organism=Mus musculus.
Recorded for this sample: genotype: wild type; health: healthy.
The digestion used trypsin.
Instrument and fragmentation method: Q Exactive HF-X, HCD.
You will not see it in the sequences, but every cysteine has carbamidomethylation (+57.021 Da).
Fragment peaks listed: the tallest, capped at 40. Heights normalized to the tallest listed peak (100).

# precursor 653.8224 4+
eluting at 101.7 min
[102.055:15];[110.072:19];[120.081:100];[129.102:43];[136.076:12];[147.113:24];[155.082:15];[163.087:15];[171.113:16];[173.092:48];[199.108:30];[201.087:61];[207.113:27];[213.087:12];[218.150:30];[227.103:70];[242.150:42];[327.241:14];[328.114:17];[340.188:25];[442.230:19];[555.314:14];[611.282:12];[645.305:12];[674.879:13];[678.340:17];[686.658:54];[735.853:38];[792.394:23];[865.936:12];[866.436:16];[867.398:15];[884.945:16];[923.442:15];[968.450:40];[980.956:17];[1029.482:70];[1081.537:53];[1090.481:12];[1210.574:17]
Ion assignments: [(102.055, "imm. E"), (120.081, "imm. F"), (129.102, "y1-H2O"), (136.076, "imm. Y"), (147.113, "y1"), (171.113, "int(LG)"), (173.092, "a2"), (201.087, "b2"), (213.087, "int(PD)"), (242.150, "int(LGA)"), (328.114, "int(PDD)"), (442.230, "b5"), (555.314, "b6"), (678.340, "y11++"), (686.658, "y17+++"), (735.853, "y12++"), (792.394, "y13++"), (865.936, "y14++"), (866.436, "y14++ isotope"), (923.442, "y15++"), (980.956, "y16++"), (1029.482, "b10")]
Peptide candidates:
* AELGALPDDFIDSLEKTDEDKYK: 0.90
Modified residues: none
Precursor mass error: +2.4 ppm
Bond coverage: 10 of 22
From protein: Neurolysin, mitochondrial (Nln, Q91YP2)
Position in protein: 218-240
Precursor neutral mass: 2611.260 Da